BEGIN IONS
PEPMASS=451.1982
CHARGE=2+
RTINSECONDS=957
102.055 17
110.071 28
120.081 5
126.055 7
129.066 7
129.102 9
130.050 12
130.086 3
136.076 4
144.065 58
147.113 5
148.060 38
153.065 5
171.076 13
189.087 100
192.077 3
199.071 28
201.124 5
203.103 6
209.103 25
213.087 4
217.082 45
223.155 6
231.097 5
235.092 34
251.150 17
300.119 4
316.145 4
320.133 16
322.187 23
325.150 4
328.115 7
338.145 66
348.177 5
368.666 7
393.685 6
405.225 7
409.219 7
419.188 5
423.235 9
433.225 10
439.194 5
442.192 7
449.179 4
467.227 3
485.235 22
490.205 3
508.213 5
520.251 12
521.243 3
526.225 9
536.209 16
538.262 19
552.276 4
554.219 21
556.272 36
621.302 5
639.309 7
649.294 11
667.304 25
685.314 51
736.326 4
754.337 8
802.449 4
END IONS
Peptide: DTEAHISE
Conf.: confident, 99%
Modifications: none | Calculated monoisotopic mass: 900.3825 Da | Mass error: -0.7 ppm | Intensity explained: 79% | Bond coverage: 7 of 7 | Neutral mass: 900.382 Da | Peptide ends: one end was not made by the enzyme
Peak annotations: 189.087 [a2]; 338.145 [int(EAH)]; 685.314 [y6]; 217.082 [b2]; 148.060 [y1]; 556.272 [y5]; 235.092 [y2]; 199.071 [b2-H2O]; 110.071 [imm(H)]; 209.103 [int(AH)]; 667.304 [b6]; 322.187 [int(AHI)]; 485.235 [y4]; 554.219 [b5]; 538.262 [y5-H2O]; 102.055 [imm(E)]; 251.150 [int(HI)]; 320.133 [int(EAH-H2O)]; 536.209 [b5-H2O]; 130.050 [y1-H2O]; 649.294 [b6-H2O]; 526.225 [a5]; 754.337 [b7]; 328.115 [b3-H2O]; 409.219 [int(AHIS)]; 639.309 [a6]; 442.192 [prec-H2O++]; 368.666 [b7-H2O++]; 223.155 [int(HI-CO)]; 393.685 [y7++]; 203.103 [int(TE-CO)]; 231.097 [int(TE)]; 201.124 [int(IS)]; 439.194 [int(TEAH)]; 348.177 [y3]; 736.326 [b7-H2O]; 325.150 [b6-H2O++]; 213.087 [int(TE-H2O)]; 467.227 [y4-H2O]

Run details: Sample details: run type: standard; material: synthetic tryptic peptide pool. Spectra from Orbitrap Fusion ETD, fragmentation method HCD. Material: synthetic peptides.